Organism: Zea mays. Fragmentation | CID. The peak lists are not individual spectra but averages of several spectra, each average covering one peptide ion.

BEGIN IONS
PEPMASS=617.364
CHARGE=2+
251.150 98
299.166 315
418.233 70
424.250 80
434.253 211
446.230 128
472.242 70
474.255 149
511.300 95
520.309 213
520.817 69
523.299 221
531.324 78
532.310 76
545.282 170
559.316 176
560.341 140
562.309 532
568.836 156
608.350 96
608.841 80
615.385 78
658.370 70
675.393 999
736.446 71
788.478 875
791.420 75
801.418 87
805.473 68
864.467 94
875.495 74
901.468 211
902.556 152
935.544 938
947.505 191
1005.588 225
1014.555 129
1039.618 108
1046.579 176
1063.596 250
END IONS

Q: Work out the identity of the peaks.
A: 434.253 y4 | 562.309 y5 | 675.393 y6 | 788.478 y7 | 935.544 y8 | 1063.596 y9 | 532.310 y9++ | 299.166 b3 | 446.230 b4 | 559.316 b5 | 545.282 y5-NH3 | 658.370 y6-NH3 | 1046.579 y9-NH3 | 523.299 y9-H2O++ | 418.233 a4 | 531.324 a5 | 608.350 precursor-H2O++ | 608.841 precursor-NH3++

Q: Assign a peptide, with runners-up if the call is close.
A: GLQFIIQSTVK, probability 99%

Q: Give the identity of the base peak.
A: The annotation at m/z 675.393 is y6, which stands for the last 6 residues (IQSTVK), charge 1+.

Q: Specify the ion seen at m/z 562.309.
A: The m/z 562.309 peak is y5, meaning the last 5 residues (QSTVK), charge 1+.

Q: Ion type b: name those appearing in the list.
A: b3, b4 and b5.

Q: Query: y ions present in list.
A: y4, y5, y6, y7, y8 and y9.